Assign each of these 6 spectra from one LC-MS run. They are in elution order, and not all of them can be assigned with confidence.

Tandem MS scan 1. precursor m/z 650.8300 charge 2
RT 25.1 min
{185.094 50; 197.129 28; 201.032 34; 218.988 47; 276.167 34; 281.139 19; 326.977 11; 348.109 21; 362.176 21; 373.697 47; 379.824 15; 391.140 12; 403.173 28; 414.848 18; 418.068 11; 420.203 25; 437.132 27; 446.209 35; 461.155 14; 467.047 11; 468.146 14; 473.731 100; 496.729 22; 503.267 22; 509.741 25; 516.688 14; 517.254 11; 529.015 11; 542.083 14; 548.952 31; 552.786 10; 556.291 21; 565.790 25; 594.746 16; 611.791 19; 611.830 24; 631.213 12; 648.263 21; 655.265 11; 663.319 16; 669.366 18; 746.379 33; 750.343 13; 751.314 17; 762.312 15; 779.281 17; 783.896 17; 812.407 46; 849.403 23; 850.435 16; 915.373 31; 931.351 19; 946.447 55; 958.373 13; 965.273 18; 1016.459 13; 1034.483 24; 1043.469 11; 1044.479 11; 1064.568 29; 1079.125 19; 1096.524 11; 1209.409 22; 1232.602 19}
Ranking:
1) AVPSPVSNSADTR | 80%
Measured neutral mass: 1299.645 Da
Fragment annotation:
{185.094 50 [unassigned]; 197.129 28 [unassigned]; 201.032 34 [unassigned]; 218.988 47 [unassigned]; 276.167 34 [y2]; 281.139 19 [unassigned]; 326.977 11 [unassigned]; 348.109 21 [unassigned]; 362.176 21 [unassigned]; 373.697 47 [unassigned]; 379.824 15 [unassigned]; 391.140 12 [unassigned]; 403.173 28 [unassigned]; 414.848 18 [unassigned]; 418.068 11 [unassigned]; 420.203 25 [unassigned]; 437.132 27 [unassigned]; 446.209 35 [unassigned]; 461.155 14 [unassigned]; 467.047 11 [unassigned]; 468.146 14 [unassigned]; 473.731 100 [y9(2+)]; 496.729 22 [unassigned]; 503.267 22 [unassigned]; 509.741 25 [unassigned]; 516.688 14 [unassigned]; 517.254 11 [y10(2+)]; 529.015 11 [unassigned]; 542.083 14 [unassigned]; 548.952 31 [unassigned]; 552.786 10 [unassigned]; 556.291 21 [unassigned]; 565.790 25 [unassigned]; 594.746 16 [unassigned]; 611.791 19 [unassigned]; 611.830 24 [unassigned]; 631.213 12 [unassigned]; 648.263 21 [unassigned]; 655.265 11 [unassigned]; 663.319 16 [unassigned]; 669.366 18 [unassigned]; 746.379 33 [unassigned]; 750.343 13 [y7]; 751.314 17 [unassigned]; 762.312 15 [unassigned]; 779.281 17 [unassigned]; 783.896 17 [unassigned]; 812.407 46 [unassigned]; 849.403 23 [y8]; 850.435 16 [unassigned]; 915.373 31 [unassigned]; 931.351 19 [unassigned]; 946.447 55 [y9]; 958.373 13 [unassigned]; 965.273 18 [unassigned]; 1016.459 13 [y10-NH3]; 1034.483 24 [unassigned]; 1043.469 11 [unassigned]; 1044.479 11 [unassigned]; 1064.568 29 [unassigned]; 1079.125 19 [unassigned]; 1096.524 11 [unassigned]; 1209.409 22 [unassigned]; 1232.602 19 [unassigned]}

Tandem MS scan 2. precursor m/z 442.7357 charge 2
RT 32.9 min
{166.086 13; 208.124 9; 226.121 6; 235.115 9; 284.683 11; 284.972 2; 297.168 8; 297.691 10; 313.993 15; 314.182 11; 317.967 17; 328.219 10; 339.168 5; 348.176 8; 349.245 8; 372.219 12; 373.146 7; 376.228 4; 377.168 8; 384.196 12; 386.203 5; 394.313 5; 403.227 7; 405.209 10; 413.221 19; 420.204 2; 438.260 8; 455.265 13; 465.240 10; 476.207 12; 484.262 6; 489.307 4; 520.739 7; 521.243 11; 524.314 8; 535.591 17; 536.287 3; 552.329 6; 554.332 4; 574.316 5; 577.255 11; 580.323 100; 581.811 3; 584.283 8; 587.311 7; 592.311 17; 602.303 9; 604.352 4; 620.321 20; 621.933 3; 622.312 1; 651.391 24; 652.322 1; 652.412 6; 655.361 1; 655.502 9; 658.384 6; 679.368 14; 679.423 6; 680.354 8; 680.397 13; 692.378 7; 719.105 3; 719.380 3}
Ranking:
1) HPQGTVVF | 60%
Measured neutral mass: 883.457 Da
Fragment annotation:
{166.086 13 [y1]; 208.124 9 [unassigned]; 226.121 6 [unassigned]; 235.115 9 [b2]; 284.683 11 [unassigned]; 284.972 2 [unassigned]; 297.168 8 [unassigned]; 297.691 10 [unassigned]; 313.993 15 [unassigned]; 314.182 11 [unassigned]; 317.967 17 [unassigned]; 328.219 10 [unassigned]; 339.168 5 [unassigned]; 348.176 8 [unassigned]; 349.245 8 [unassigned]; 372.219 12 [unassigned]; 373.146 7 [unassigned]; 376.228 4 [unassigned]; 377.168 8 [unassigned]; 384.196 12 [unassigned]; 386.203 5 [unassigned]; 394.313 5 [unassigned]; 403.227 7 [unassigned]; 405.209 10 [unassigned]; 413.221 19 [unassigned]; 420.204 2 [b4]; 438.260 8 [unassigned]; 455.265 13 [unassigned]; 465.240 10 [unassigned]; 476.207 12 [unassigned]; 484.262 6 [unassigned]; 489.307 4 [unassigned]; 520.739 7 [unassigned]; 521.243 11 [b5]; 524.314 8 [unassigned]; 535.591 17 [unassigned]; 536.287 3 [unassigned]; 552.329 6 [unassigned]; 554.332 4 [unassigned]; 574.316 5 [unassigned]; 577.255 11 [unassigned]; 580.323 100 [unassigned]; 581.811 3 [unassigned]; 584.283 8 [unassigned]; 587.311 7 [unassigned]; 592.311 17 [unassigned]; 602.303 9 [b6-H2O]; 604.352 4 [unassigned]; 620.321 20 [b6]; 621.933 3 [unassigned]; 622.312 1 [unassigned]; 651.391 24 [unassigned]; 652.322 1 [unassigned]; 652.412 6 [unassigned]; 655.361 1 [unassigned]; 655.502 9 [unassigned]; 658.384 6 [unassigned]; 679.368 14 [unassigned]; 679.423 6 [unassigned]; 680.354 8 [unassigned]; 680.397 13 [unassigned]; 692.378 7 [unassigned]; 719.105 3 [unassigned]; 719.380 3 [b7]}

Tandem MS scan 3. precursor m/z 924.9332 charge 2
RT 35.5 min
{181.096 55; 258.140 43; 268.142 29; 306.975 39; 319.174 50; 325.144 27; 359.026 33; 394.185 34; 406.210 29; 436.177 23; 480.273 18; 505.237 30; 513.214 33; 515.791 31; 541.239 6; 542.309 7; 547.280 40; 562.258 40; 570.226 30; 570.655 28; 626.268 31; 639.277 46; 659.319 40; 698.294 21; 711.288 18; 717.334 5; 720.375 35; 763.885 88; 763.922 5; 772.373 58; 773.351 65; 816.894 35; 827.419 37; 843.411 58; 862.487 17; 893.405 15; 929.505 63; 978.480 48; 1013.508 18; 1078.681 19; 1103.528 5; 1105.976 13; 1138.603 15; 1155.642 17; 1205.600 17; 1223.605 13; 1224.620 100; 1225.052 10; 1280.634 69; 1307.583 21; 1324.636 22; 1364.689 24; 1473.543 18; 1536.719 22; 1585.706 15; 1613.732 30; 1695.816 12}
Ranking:
1) GPP(ox)GPM(ox)GPP(ox)GLAGPP(ox)GESGR | 15%
2) GPP(ox)GP(ox)MGPP(ox)GLAGPP(ox)GESGR | 10%
3) GP(ox)P(ox)GPMGPP(ox)GLAGPP(ox)GESGR | 10%
Measured neutral mass: 1847.852 Da
Fragment annotation (top candidate):
{181.096 55 [unassigned]; 258.140 43 [unassigned]; 268.142 29 [unassigned]; 306.975 39 [unassigned]; 319.174 50 [y3]; 325.144 27 [unassigned]; 359.026 33 [unassigned]; 394.185 34 [unassigned]; 406.210 29 [unassigned]; 436.177 23 [unassigned]; 480.273 18 [unassigned]; 505.237 30 [y5]; 513.214 33 [unassigned]; 515.791 31 [unassigned]; 541.239 6 [unassigned]; 542.309 7 [unassigned]; 547.280 40 [unassigned]; 562.258 40 [unassigned]; 570.226 30 [unassigned]; 570.655 28 [unassigned]; 626.268 31 [b7]; 639.277 46 [unassigned]; 659.319 40 [b8-CH4SO]; 698.294 21 [unassigned]; 711.288 18 [unassigned]; 717.334 5 [unassigned]; 720.375 35 [unassigned]; 763.885 88 [unassigned]; 763.922 5 [unassigned]; 772.373 58 [y8]; 773.351 65 [unassigned]; 816.894 35 [unassigned]; 827.419 37 [unassigned]; 843.411 58 [y9]; 862.487 17 [unassigned]; 893.405 15 [b10]; 929.505 63 [unassigned]; 978.480 48 [unassigned]; 1013.508 18 [y11]; 1078.681 19 [unassigned]; 1103.528 5 [unassigned]; 1105.976 13 [unassigned]; 1138.603 15 [unassigned]; 1155.642 17 [unassigned]; 1205.600 17 [y13-H2O]; 1223.605 13 [y13]; 1224.620 100 [unassigned]; 1225.052 10 [unassigned]; 1280.634 69 [y14]; 1307.583 21 [unassigned]; 1324.636 22 [unassigned]; 1364.689 24 [unassigned]; 1473.543 18 [unassigned]; 1536.719 22 [unassigned]; 1585.706 15 [unassigned]; 1613.732 30 [unassigned]; 1695.816 12 [unassigned]}

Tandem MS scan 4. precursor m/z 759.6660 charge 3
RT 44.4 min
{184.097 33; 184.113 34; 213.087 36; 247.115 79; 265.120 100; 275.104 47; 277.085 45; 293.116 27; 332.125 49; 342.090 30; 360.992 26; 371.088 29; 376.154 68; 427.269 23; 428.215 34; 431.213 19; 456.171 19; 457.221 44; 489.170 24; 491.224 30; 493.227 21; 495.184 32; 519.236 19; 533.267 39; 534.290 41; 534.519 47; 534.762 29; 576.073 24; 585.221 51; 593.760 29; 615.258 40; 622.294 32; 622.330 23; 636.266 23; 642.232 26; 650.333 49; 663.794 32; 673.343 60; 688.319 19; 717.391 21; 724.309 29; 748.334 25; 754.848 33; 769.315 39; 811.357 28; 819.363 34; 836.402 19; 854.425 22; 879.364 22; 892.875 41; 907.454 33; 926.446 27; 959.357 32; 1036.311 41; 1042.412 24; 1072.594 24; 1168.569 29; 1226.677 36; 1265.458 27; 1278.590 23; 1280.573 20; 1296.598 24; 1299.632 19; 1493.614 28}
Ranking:
1) EYTVM(ox)EPDQDGAAPSHTHIY | 90%
Modified residues: oxidation on M5 | Elemental formula: C98H141N25O36S | Matched intensity: 30% | Bond coverage: 7 of 19 | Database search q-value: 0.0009 | Measured neutral mass: 2275.976 Da
Fragment annotation:
{184.097 33 [unassigned]; 184.113 34 [unassigned]; 213.087 36 [unassigned]; 247.115 79 [unassigned]; 265.120 100 [a2]; 275.104 47 [b2-H2O]; 277.085 45 [unassigned]; 293.116 27 [b2]; 332.125 49 [unassigned]; 342.090 30 [unassigned]; 360.992 26 [unassigned]; 371.088 29 [unassigned]; 376.154 68 [b3-H2O]; 427.269 23 [unassigned]; 428.215 34 [unassigned]; 431.213 19 [unassigned]; 456.171 19 [PDQD internal]; 457.221 44 [unassigned]; 489.170 24 [unassigned]; 491.224 30 [unassigned]; 493.227 21 [b4]; 495.184 32 [unassigned]; 519.236 19 [unassigned]; 533.267 39 [y4]; 534.290 41 [unassigned]; 534.519 47 [unassigned]; 534.762 29 [unassigned]; 576.073 24 [unassigned]; 585.221 51 [unassigned]; 593.760 29 [unassigned]; 615.258 40 [unassigned]; 622.294 32 [unassigned]; 622.330 23 [unassigned]; 636.266 23 [unassigned]; 642.232 26 [unassigned]; 650.333 49 [unassigned]; 663.794 32 [unassigned]; 673.343 60 [PSHTHI internal]; 688.319 19 [unassigned]; 717.391 21 [unassigned]; 724.309 29 [unassigned]; 748.334 25 [unassigned]; 754.848 33 [y14(2+)]; 769.315 39 [b6]; 811.357 28 [unassigned]; 819.363 34 [y15(2+)]; 836.402 19 [y7-H2O]; 854.425 22 [y7]; 879.364 22 [unassigned]; 892.875 41 [y16(2+)]; 907.454 33 [y8-H2O]; 926.446 27 [unassigned]; 959.357 32 [unassigned]; 1036.311 41 [unassigned]; 1042.412 24 [unassigned]; 1072.594 24 [unassigned]; 1168.569 29 [unassigned]; 1226.677 36 [unassigned]; 1265.458 27 [unassigned]; 1278.590 23 [y12-H2O]; 1280.573 20 [unassigned]; 1296.598 24 [y12]; 1299.632 19 [unassigned]; 1493.614 28 [unassigned]}

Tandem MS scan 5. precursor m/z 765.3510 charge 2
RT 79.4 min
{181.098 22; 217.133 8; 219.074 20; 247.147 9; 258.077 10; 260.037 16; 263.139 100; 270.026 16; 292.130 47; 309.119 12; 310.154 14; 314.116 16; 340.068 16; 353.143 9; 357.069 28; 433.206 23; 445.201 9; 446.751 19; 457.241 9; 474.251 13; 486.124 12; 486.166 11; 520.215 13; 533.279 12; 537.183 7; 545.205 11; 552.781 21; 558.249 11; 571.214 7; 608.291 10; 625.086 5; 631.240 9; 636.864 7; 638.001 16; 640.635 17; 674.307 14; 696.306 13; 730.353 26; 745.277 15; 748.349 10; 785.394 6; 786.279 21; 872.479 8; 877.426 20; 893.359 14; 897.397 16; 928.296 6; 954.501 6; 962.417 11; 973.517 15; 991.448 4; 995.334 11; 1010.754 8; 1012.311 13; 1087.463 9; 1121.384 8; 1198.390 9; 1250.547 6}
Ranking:
1) YQLQSQENFEPF | 90%
Modified residues: none | Elemental formula: C70H96N16O23 | Matched intensity: 22% | Bond coverage: 3 of 11 | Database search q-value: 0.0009 | Measured neutral mass: 1528.687 Da
Fragment annotation:
{181.098 22 [unassigned]; 217.133 8 [unassigned]; 219.074 20 [unassigned]; 247.147 9 [unassigned]; 258.077 10 [unassigned]; 260.037 16 [unassigned]; 263.139 100 [y2]; 270.026 16 [unassigned]; 292.130 47 [b2]; 309.119 12 [unassigned]; 310.154 14 [unassigned]; 314.116 16 [unassigned]; 340.068 16 [unassigned]; 353.143 9 [unassigned]; 357.069 28 [unassigned]; 433.206 23 [unassigned]; 445.201 9 [unassigned]; 446.751 19 [unassigned]; 457.241 9 [QLQS internal]; 474.251 13 [unassigned]; 486.124 12 [unassigned]; 486.166 11 [unassigned]; 520.215 13 [unassigned]; 533.279 12 [unassigned]; 537.183 7 [unassigned]; 545.205 11 [unassigned]; 552.781 21 [unassigned]; 558.249 11 [unassigned]; 571.214 7 [unassigned]; 608.291 10 [unassigned]; 625.086 5 [unassigned]; 631.240 9 [unassigned]; 636.864 7 [unassigned]; 638.001 16 [unassigned]; 640.635 17 [unassigned]; 674.307 14 [unassigned]; 696.306 13 [unassigned]; 730.353 26 [b6-H2O]; 745.277 15 [unassigned]; 748.349 10 [unassigned]; 785.394 6 [unassigned]; 786.279 21 [unassigned]; 872.479 8 [unassigned]; 877.426 20 [unassigned]; 893.359 14 [unassigned]; 897.397 16 [unassigned]; 928.296 6 [unassigned]; 954.501 6 [unassigned]; 962.417 11 [unassigned]; 973.517 15 [unassigned]; 991.448 4 [b8]; 995.334 11 [unassigned]; 1010.754 8 [unassigned]; 1012.311 13 [unassigned]; 1087.463 9 [unassigned]; 1121.384 8 [unassigned]; 1198.390 9 [unassigned]; 1250.547 6 [unassigned]}

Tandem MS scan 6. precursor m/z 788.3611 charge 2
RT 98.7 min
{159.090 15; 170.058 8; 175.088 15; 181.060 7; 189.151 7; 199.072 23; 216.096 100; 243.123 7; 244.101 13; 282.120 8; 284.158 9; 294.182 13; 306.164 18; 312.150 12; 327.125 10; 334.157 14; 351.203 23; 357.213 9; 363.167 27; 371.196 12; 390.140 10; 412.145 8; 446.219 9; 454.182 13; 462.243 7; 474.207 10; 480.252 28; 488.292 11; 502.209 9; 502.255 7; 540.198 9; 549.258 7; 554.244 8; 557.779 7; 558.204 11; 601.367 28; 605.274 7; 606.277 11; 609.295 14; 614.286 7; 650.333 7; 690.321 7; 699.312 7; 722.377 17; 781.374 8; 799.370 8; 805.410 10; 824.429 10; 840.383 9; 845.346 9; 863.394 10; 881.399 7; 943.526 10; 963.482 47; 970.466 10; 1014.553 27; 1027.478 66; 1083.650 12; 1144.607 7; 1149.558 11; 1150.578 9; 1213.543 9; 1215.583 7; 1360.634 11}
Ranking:
1) SQFWGM(ox)TLEEGFK | 99%
Modified residues: oxidation on M6 | Elemental formula: C72H102N16O22S | Matched intensity: 52% | Bond coverage: 9 of 12 | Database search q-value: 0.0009 | Measured neutral mass: 1574.708 Da
Fragment annotation:
{159.090 15 [imm W]; 170.058 8 [unassigned]; 175.088 15 [unassigned]; 181.060 7 [unassigned]; 189.151 7 [unassigned]; 199.072 23 [b2-NH3]; 216.096 100 [b2]; 243.123 7 [unassigned]; 244.101 13 [unassigned]; 282.120 8 [unassigned]; 284.158 9 [unassigned]; 294.182 13 [y2]; 306.164 18 [FW-CO internal]; 312.150 12 [unassigned]; 327.125 10 [unassigned]; 334.157 14 [FW internal]; 351.203 23 [y3]; 357.213 9 [unassigned]; 363.167 27 [b3]; 371.196 12 [unassigned]; 390.140 10 [unassigned]; 412.145 8 [unassigned]; 446.219 9 [unassigned]; 454.182 13 [unassigned]; 462.243 7 [y4-H2O]; 474.207 10 [unassigned]; 480.252 28 [y4]; 488.292 11 [unassigned]; 502.209 9 [unassigned]; 502.255 7 [unassigned]; 540.198 9 [unassigned]; 549.258 7 [unassigned]; 554.244 8 [unassigned]; 557.779 7 [unassigned]; 558.204 11 [unassigned]; 601.367 28 [unassigned]; 605.274 7 [unassigned]; 606.277 11 [b5]; 609.295 14 [y5]; 614.286 7 [unassigned]; 650.333 7 [unassigned]; 690.321 7 [unassigned]; 699.312 7 [unassigned]; 722.377 17 [y6]; 781.374 8 [unassigned]; 799.370 8 [unassigned]; 805.410 10 [y7-H2O]; 824.429 10 [unassigned]; 840.383 9 [unassigned]; 845.346 9 [unassigned]; 863.394 10 [unassigned]; 881.399 7 [unassigned]; 943.526 10 [unassigned]; 963.482 47 [y9-CH4SO]; 970.466 10 [y8]; 1014.553 27 [unassigned]; 1027.478 66 [y9]; 1083.650 12 [unassigned]; 1144.607 7 [unassigned]; 1149.558 11 [y10-CH4SO]; 1150.578 9 [unassigned]; 1213.543 9 [y10]; 1215.583 7 [unassigned]; 1360.634 11 [y11]}

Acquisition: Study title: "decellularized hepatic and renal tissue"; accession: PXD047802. This sample is of Mus musculus origin. The study characterizes the extracellular matrix proteome (matrisome) of mouse liver and kidney scaffolds produced by whole-organ perfusion decellularization. Decellularized liver and kidney scaffolds were analyzed by label-free shotgun proteomics to compare tissue-specific matrisome composition. Protease for the digest: trypsin. Mass spectrometer used: impact II.